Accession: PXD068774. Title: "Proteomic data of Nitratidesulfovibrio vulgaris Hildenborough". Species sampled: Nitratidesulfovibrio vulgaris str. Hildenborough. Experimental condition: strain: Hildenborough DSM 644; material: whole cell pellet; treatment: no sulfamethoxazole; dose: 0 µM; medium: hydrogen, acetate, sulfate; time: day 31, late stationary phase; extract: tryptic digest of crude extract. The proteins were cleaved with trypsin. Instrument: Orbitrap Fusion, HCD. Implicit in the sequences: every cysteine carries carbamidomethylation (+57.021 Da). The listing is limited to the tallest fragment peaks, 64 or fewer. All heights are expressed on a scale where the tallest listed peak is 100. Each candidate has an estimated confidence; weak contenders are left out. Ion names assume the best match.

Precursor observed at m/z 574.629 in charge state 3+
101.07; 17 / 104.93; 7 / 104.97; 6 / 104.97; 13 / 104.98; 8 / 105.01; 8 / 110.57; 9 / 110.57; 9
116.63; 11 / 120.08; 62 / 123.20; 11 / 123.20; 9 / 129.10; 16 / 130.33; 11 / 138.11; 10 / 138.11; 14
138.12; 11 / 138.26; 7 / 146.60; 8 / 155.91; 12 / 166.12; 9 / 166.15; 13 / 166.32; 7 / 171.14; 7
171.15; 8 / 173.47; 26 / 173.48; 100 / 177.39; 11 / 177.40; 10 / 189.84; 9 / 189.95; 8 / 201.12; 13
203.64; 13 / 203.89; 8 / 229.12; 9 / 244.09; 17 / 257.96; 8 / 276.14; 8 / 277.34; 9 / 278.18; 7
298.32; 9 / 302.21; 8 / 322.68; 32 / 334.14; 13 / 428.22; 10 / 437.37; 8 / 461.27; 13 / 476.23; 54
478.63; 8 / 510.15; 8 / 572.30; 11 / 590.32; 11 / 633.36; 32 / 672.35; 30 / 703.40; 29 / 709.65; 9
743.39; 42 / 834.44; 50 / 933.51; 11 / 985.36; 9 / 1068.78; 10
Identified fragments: 633.36 is y5, 834.44 is y7, 933.51 is y8, 244.09 is b3, 428.22 is b5, 129.10 is y1-18, 101.07 is a2, 334.14 is internal AFD, 120.08 is immonium F
Candidate: GADIAFDVVSNPEFLK (confidence 90%)
Modified residues: none
Calculated mass: 1720.8672 Da
Matched intensity: 24%
Backbone bonds with an ion: 5 of 15
Measured neutral mass: 1720.865 Da
Order not shown by the fragments: G1-D3, I4-A5, F6-V8, S10-N11, P12-K16